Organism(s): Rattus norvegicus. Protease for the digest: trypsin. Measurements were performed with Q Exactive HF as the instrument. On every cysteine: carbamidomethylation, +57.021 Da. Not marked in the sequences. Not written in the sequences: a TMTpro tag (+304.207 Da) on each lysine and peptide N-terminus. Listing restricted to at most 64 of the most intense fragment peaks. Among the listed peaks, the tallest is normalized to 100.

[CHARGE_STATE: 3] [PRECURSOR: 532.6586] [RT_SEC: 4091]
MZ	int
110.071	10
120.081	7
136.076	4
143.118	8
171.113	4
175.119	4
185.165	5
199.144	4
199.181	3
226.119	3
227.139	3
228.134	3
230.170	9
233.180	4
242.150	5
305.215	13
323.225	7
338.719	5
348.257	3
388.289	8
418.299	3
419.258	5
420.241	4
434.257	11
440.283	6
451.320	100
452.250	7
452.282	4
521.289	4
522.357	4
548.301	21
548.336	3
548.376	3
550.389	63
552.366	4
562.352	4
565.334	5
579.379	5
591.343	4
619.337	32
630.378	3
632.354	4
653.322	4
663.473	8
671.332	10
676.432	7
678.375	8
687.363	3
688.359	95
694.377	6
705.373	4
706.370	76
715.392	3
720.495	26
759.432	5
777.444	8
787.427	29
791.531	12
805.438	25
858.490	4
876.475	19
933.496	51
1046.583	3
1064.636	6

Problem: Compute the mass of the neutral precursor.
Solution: From (m/z − 1.00728) × 3 we get 1594.954 Da.

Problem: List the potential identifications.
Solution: ENASVAGLVK [0.99]

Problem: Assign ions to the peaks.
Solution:
451.320,y_1
550.389,y_2
663.473,y_3
720.495,y_4
791.531,y_5
434.257,b_1
548.301,b_2
619.337,b_3
706.370,b_4
805.438,b_5
876.475,b_6
933.496,b_7
1046.583,b_8
688.359,b_4-H2O
787.427,b_5-H2O
591.343,a_3
678.375,a_4
777.444,a_5
143.118,int VA-CO
171.113,int VA
228.134,int VAG
242.150,int AGL
305.215,cleaved tag

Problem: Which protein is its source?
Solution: FAS-associated death domain protein (Fadd, Q8R2E7), residues 154 to 163.